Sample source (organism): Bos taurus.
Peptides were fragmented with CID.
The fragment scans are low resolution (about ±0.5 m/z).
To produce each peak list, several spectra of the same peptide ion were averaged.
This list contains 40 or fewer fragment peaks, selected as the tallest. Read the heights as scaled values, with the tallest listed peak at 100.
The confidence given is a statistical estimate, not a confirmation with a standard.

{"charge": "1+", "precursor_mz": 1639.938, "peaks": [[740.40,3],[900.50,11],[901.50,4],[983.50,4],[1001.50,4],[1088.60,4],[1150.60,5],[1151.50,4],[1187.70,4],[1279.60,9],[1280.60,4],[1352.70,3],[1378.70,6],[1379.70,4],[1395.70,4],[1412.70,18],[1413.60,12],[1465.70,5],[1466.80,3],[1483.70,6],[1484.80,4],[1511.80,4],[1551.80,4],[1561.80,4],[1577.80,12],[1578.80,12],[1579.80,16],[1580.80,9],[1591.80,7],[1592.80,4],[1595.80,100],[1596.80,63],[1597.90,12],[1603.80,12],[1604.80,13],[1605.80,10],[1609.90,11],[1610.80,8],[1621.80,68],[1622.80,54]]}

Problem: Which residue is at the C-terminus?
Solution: Arginine, i.e. R.

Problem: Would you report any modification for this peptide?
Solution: No, none.

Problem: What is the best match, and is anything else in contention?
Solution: KVPQVSTPTLVEVSR
Certainty: 0.99

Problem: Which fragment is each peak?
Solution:
- 900.50: y8
- 901.50: y8 isotope
- 1001.50: y9
- 1088.60: y10
- 1279.60: b12
- 1280.60: b12 isotope
- 1412.70: y13
- 1413.60: y13 isotope
- 1511.80: y14
- 1621.80: parent-H2O

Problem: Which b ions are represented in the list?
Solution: b12.

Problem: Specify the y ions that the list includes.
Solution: y8, y9, y10, y13 and y14.

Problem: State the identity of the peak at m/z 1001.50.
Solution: m/z 1001.50, ion y9, the last 9 residues (TPTLVEVSR), charge 1+.